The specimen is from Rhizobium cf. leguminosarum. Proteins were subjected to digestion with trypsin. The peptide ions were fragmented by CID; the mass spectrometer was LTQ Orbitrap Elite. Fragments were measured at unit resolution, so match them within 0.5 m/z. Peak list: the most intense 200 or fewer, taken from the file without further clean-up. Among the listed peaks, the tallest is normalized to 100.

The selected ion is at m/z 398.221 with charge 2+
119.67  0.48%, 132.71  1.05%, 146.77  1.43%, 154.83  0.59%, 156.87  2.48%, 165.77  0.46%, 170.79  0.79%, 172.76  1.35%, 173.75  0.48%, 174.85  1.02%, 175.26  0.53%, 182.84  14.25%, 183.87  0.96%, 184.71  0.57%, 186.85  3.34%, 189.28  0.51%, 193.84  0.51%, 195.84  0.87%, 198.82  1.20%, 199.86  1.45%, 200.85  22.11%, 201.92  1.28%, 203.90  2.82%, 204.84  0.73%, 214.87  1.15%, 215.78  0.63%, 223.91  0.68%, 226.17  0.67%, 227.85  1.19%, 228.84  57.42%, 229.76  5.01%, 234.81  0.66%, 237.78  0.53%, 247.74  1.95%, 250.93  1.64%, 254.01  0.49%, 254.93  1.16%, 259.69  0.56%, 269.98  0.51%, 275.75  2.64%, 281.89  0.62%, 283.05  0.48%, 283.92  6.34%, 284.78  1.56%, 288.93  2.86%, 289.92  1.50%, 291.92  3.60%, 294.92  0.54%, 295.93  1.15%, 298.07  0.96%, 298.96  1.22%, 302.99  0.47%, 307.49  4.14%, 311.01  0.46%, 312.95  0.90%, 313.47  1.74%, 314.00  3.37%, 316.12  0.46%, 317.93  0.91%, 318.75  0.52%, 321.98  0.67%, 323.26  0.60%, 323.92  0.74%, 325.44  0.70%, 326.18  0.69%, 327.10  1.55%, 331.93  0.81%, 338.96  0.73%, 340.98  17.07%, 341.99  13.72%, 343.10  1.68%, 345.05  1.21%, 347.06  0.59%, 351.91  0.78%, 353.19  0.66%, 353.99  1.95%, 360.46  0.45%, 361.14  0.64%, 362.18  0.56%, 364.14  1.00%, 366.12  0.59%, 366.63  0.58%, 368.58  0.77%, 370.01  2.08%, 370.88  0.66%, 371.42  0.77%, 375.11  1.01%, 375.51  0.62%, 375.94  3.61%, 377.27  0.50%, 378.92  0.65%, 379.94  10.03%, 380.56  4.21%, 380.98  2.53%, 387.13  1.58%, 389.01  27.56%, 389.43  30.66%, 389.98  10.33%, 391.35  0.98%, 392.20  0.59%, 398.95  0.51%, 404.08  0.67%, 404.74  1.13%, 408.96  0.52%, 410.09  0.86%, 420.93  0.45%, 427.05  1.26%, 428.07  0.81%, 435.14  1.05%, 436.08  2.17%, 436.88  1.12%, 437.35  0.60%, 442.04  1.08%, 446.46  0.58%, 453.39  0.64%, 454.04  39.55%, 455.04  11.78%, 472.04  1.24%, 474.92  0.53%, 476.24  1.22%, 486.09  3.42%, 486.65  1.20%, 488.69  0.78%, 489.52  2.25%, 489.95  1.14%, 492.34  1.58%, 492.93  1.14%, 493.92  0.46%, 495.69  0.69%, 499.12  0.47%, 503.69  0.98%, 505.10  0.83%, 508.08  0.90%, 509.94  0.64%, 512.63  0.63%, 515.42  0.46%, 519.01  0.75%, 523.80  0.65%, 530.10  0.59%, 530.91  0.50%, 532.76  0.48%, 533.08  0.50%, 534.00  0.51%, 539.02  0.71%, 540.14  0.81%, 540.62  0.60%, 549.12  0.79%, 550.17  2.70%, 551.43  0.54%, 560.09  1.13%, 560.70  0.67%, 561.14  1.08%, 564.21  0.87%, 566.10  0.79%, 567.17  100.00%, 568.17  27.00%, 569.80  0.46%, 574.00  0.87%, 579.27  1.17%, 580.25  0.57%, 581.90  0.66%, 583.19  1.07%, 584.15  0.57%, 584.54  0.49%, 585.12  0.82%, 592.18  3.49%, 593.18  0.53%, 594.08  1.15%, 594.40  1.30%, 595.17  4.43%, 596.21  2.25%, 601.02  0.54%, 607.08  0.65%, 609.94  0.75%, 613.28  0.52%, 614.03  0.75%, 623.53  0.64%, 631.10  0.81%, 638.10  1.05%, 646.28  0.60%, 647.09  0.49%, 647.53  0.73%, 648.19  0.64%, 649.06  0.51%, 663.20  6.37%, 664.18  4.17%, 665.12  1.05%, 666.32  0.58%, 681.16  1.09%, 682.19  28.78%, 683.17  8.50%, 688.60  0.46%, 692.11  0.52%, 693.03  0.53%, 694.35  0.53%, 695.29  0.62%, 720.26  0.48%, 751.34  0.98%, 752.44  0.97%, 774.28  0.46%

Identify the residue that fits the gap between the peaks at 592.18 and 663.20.
Observed difference: 71.02. Matching residue: alanine (A). Residue mass: 71.04.

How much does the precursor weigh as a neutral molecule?
The expression (m/z − 1.00728) × 2 evaluates to 794.427 Da.

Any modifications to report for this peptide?
None.

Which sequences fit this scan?
LDILHAN
Reliability: high, 98%
Other contenders: none found

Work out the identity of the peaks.
203.90: y2 +AN
340.98: y3 +H
454.04: y4 +L
567.17: y5 +I
283.92: y5^2+
682.19: y6 +D
228.84: b2 +LD
592.18: b5 +ILH
663.20: b6 +A
186.85: y2-17
436.08: y4-18
550.17: y5-17
200.85: a2
314.00: a3
389.43: prec-18^2+
568.17: y5 M+1
593.18: b5 M+1
683.17: y6 M+1

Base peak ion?
Ion y5 is the peak at m/z 567.17: the last 5 residues (ILHAN), charge 1+.

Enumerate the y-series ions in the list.
y2, y3, y4, y5 and y6.

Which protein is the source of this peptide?
D-tagatose-bisphosphate aldolase, class II, non-catalytic subunit (B5P46_05850, A0A4Q1UBA5, Rhizobium leguminosarum), residues 517 to 523 (not unique: other genes encoding it, 18).